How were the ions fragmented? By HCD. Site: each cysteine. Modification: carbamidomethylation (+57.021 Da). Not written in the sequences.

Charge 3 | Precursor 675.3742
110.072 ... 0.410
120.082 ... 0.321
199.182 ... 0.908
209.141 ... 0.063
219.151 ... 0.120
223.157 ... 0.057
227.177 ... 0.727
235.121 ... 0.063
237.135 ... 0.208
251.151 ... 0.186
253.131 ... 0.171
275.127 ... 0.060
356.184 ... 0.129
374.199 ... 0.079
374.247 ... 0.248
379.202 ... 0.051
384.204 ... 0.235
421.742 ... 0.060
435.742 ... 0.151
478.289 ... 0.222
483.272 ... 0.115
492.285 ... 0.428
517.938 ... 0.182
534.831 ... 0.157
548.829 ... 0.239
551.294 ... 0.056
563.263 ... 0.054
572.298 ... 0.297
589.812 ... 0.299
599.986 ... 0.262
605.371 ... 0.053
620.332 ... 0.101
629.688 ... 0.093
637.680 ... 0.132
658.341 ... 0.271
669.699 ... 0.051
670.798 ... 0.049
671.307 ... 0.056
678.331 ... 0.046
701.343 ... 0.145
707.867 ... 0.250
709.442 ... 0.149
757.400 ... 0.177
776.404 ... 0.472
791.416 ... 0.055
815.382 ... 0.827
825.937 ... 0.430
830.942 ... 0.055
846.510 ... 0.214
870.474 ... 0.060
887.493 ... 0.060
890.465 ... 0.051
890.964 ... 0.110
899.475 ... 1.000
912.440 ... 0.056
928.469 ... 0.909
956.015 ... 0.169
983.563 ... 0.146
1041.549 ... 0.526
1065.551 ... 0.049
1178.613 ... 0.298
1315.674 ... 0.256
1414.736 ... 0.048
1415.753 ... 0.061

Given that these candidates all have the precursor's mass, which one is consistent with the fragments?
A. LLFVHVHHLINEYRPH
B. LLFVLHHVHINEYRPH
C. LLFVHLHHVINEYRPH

Best fit: A

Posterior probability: 99%
Peak annotations:
253.131: y2
572.298: y4
701.343: y5
815.382: y6
928.469: y7
1041.549: y8
1178.613: y9
589.812: y9²⁺
1315.674: y10
658.341: y10²⁺
1414.736: y11
707.867: y11²⁺
776.404: y12²⁺
825.937: y13²⁺
899.475: y14²⁺
599.986: y14³⁺
956.015: y15²⁺
637.680: y15³⁺
227.177: b2
374.247: b3
709.442: b6
846.510: b7
983.563: b8
492.285: b8²⁺
548.829: b9²⁺
605.371: b10²⁺
235.121: y2-H2O
890.465: y14-H2O²⁺
890.964: y14-NH3²⁺
199.182: a2
669.699: parent-NH3³⁺
209.141: int VH-CO
223.157: int HL-CO
237.135: int VH
251.151: int HL
275.127: int HH
384.204: int FVH
483.272: int FVHV
563.263: int NEYR
110.072: immonium H
120.082: immonium F